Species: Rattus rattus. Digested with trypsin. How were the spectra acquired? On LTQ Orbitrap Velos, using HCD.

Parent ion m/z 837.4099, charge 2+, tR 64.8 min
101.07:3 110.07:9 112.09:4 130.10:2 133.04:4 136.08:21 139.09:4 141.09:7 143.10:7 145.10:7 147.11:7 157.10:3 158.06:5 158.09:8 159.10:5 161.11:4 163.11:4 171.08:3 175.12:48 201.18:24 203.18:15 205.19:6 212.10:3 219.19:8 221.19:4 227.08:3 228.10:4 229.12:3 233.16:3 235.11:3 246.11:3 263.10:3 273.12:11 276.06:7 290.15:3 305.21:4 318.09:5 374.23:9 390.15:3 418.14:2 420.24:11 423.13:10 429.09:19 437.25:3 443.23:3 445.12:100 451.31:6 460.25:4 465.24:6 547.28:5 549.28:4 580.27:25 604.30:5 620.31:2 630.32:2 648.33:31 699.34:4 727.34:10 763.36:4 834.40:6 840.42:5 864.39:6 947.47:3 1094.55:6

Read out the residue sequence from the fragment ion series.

The precursor ion at m/z 837.4099 carries charge 2+, so its neutral mass is 1672.805 Da.

For the y series, read from the C-terminus and start from water plus a proton (19.018):
y1 175.12: +156.10 = R
y2 290.15: +115.03 = D
y4 460.25: +170.10 = a mass that would fit A + V, or G + L/I
y5 547.28: +87.03 = S
y6 648.33: +101.05 = T
y7 763.36: +115.03 = D
y8 834.40: +71.04 = A
y9 947.47: +113.07 = L/I
y10 1094.55: +147.08 = F
Remaining mass between the last y ion and MH+: 579.26 = a mass that would fit C(+57.02) + D, after taking off the terminal +304.21

The b ladder begins at 1.007 (a proton) and is read from the N-terminus:
b1 465.24: +464.23 = C(+57.02) with the terminal +304.21
b2 580.27: +115.03 = D
b3 727.34: +147.07 = F
b4 840.42: +113.08 = L/I

Sequence with mass gaps: (itraq8)-C(cam)DFLADTS<gap 170.10>DR. Each L may be isoleucine.

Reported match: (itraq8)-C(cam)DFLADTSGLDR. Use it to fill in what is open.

Gap 170.10 -> GL (170.106)
Its calculated mass is 1672.803 Da, and the precursor gives 1672.805.

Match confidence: firm
Identified fragments:
- 175.12: y1
- 648.33: y6
- 580.27: b2
- 273.12: y2-NH3
- 727.34: b3
- 158.09: y1-NH3
- 465.24: b1
- 1094.55: y10
- 834.40: y8
- 840.42: b4
- 547.28: y5
- 305.21: intact tag
- 460.25: y4
- 133.04: immonium C(cam)
- 699.34: a3
- 112.09: immonium R-NH3
- 763.36: y7
- 228.10: TSG-H2O internal
- 437.25: a1
- 947.47: y9
- 443.23: y4-NH3
- 290.15: y2
- 246.11: TSG internal
- 630.32: y6-H2O